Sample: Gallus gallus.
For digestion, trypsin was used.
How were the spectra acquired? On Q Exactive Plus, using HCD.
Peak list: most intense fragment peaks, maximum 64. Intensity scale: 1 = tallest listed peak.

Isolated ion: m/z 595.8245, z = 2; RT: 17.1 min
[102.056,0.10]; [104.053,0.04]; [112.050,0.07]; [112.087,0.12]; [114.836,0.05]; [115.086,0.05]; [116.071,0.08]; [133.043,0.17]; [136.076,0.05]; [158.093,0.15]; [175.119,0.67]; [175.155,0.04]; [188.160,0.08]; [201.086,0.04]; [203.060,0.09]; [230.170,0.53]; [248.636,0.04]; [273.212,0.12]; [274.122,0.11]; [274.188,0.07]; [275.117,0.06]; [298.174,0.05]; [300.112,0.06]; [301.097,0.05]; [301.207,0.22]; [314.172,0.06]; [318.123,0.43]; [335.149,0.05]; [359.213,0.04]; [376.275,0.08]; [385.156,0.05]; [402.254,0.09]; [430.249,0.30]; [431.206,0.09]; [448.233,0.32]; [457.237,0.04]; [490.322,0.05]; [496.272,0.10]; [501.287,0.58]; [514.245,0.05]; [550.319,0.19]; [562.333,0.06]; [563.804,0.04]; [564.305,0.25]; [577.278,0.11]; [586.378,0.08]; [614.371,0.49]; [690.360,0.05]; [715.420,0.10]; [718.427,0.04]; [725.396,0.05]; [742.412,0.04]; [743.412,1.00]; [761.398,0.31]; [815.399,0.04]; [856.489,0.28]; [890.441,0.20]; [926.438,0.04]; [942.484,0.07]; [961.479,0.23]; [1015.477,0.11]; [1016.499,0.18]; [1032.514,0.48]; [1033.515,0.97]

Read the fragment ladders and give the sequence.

Precursor: m/z 595.8245; charge: 2+; neutral mass: 1189.634 Da.

y ladder from the C-terminus, baseline water + proton = 19.018:
y1 175.119: +156.101 = R
y2 335.149: +160.030 = C(+57.02)
y3 448.233: +113.084 = L/I
y4 577.278: +129.045 = E
y5 690.360: +113.082 = L/I
y6 761.398: +71.038 = A
y7 890.441: +129.043 = E
What remains between the final y ion and the whole peptide (MH+)? 300.20 = A with the terminal +229.16

The b ions, taken from the N-terminus, build up from a proton (1.007):
b1 301.207: +300.200 = A with the terminal +229.16
b2 430.249: +129.042 = E
b3 501.287: +71.038 = A
b4 614.371: +113.084 = L/I
b5 743.412: +129.041 = E
b6 856.489: +113.077 = L/I
The gap from the last b ion to the whole peptide (MH+, less water) is 316.14, which corresponds to a gap (could be C(+57.02) + R, in either order)

Record: peptide [TMT6plex]-AEAIELC[Carbamidomethyl]R, matched; mass 1189.633 Da, calculated. Telling L from I takes more than these masses.

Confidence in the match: near certain, 99%
Peaks accounted for:
| m/z | ion |
|---|---|
| 743.412 | b5 |
| 175.119 | y1 |
| 501.287 | b3 |
| 230.170 | cleaved tag |
| 614.371 | b4 |
| 318.123 | y2-NH3 |
| 448.233 | y3 |
| 761.398 | y6 |
| 430.249 | b2 |
| 856.489 | b6 |
| 301.207 | b1 |
| 890.441 | y7 |
| 133.043 | immonium C(cam) |
| 158.093 | y1-NH3 |
| 273.212 | a1 |
| 112.087 | immonium R-NH3 |
| 274.122 | internal LC[Carbamidomethyl] |
| 577.278 | y4 |
| 715.420 | a5 |
| 102.056 | immonium E |
| 402.254 | a2 |
| 431.206 | y3-NH3 |
| 586.378 | a4 |
| 314.172 | internal EAI |
| 335.149 | y2 |
| 725.396 | b5-H2O |
| 690.360 | y5 |
| 201.086 | internal EA |